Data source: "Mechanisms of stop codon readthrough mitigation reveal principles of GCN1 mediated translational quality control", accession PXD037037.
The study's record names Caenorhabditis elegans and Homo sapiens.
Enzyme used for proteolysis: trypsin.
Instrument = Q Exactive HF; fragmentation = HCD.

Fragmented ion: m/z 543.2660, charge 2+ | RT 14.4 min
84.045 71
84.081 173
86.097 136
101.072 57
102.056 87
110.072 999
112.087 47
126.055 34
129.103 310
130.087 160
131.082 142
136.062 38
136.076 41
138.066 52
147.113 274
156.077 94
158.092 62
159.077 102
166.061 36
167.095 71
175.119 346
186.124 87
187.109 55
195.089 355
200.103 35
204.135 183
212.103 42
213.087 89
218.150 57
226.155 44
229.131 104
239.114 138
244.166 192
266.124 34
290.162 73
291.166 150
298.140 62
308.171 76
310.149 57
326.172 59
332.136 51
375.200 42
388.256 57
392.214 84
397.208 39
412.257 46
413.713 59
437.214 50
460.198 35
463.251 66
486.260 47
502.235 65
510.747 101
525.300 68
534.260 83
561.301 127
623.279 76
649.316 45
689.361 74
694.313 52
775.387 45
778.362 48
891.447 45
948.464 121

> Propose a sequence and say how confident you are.
* HGIEADATSGK - 99%

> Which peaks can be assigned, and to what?
147.113 = y1 +K; 204.135 = y2 +G; 291.166 = y3 +S; 392.214 = y4 +T; 463.251 = y5 +A; 649.316 = y7 +AD; 778.362 = y8 +E; 891.447 = y9 +I; 948.464 = y10 +G; 195.089 = b2 +HG; 308.171 = b3 +I; 437.214 = b4 +E; 623.279 = b6 +AD; 694.313 = b7 +A; 129.103 = y1-H2O; 130.087 = y1-NH3; 186.124 = y2-H2O; 187.109 = y2-NH3; 290.162 = b3-H2O; 167.095 = a2; 534.260 = precursor-H2O++; 84.045 = immonium E-H2O; 84.081 = immonium K-NH3; 86.097 = immonium L/I; 102.056 = immonium E; 110.072 = immonium H

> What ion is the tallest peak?
That peak, m/z 110.072, is immonium H: the immonium ion of histidine.